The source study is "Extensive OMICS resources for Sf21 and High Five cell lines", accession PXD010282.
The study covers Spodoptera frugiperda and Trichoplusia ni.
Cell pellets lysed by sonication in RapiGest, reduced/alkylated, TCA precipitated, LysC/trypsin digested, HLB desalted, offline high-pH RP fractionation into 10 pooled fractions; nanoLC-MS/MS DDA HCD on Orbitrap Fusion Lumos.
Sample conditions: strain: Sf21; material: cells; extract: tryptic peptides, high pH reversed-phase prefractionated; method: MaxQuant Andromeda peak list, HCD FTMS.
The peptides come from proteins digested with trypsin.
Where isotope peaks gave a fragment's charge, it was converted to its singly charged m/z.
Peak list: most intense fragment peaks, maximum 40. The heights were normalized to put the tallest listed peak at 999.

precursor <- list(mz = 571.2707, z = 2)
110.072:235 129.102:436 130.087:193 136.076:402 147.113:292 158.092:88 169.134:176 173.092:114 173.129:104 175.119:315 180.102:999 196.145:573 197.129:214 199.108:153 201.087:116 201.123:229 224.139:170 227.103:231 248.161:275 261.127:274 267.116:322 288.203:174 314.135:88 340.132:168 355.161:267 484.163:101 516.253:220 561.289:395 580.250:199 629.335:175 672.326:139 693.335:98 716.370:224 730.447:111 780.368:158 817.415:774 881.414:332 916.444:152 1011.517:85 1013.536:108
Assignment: LM[Oxidation]TSLSM[Oxidation]GNR (90%)
Mods: oxidation on M2 and oxidation on M7; Error: +0.1 ppm; Bond coverage: 5 of 9; Stretches of unproven order: L1-M2, S6-N9
Assignments:
y1	175.119
y5	580.250
y6	693.335
y7	780.368
y8	881.414
b2	261.127
y1-NH3	158.092
y5-CH4SO	516.253
y6-CH4SO	629.335
y7-CH4SO	716.370
y8-CH4SO	817.415
b2-CH4SO	197.129